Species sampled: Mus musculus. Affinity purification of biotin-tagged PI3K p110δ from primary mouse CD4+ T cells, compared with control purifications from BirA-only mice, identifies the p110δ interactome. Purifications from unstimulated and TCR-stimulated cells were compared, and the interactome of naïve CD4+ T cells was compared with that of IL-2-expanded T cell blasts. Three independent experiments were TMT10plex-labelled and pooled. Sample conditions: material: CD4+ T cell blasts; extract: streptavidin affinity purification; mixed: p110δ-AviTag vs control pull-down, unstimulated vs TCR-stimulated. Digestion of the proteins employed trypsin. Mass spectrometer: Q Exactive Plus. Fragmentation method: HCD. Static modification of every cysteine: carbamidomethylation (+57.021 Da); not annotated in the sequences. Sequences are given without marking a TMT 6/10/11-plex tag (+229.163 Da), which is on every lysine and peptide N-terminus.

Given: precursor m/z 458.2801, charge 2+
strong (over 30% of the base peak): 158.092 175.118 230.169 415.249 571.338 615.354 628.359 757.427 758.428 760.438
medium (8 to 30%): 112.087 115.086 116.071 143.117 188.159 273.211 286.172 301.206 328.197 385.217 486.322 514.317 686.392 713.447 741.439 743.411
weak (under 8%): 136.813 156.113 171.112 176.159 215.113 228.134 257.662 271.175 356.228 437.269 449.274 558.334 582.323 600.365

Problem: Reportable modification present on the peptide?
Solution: No, there is none to report.

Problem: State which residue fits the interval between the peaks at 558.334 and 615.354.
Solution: They sit 57.020 apart, and that matches glycine (G) (residue mass 57.021).

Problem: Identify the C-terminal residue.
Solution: Arginine [R].

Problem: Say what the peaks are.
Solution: 175.118: y1 +R, 558.334: y6, 615.354: y7 +G, 301.206: b1 +A, 415.249: b3 +GG, 514.317: b4 +V, 571.338: b5 +G, 628.359: b6 +G, 741.439: b7 +L, 158.092: y1-NH3, 271.175: y2-NH3, 328.197: y3-NH3, 385.217: y4-NH3, 273.211: a1, 486.322: a4, 600.365: a6, 713.447: a7, 449.274: precursor-H2O++, 143.117: internal-GL-CO, 171.112: internal-GL, 228.134: internal-GGL, 112.087: immonium R-NH3, 230.169: cleaved tag

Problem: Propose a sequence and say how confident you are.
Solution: AGGVGGLR - high

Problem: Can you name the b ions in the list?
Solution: b1, b3, b4, b5, b6 and b7.

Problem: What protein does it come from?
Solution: Nucleoplasmin-3 (Npm3, Q9CPP0), residues 20 to 27.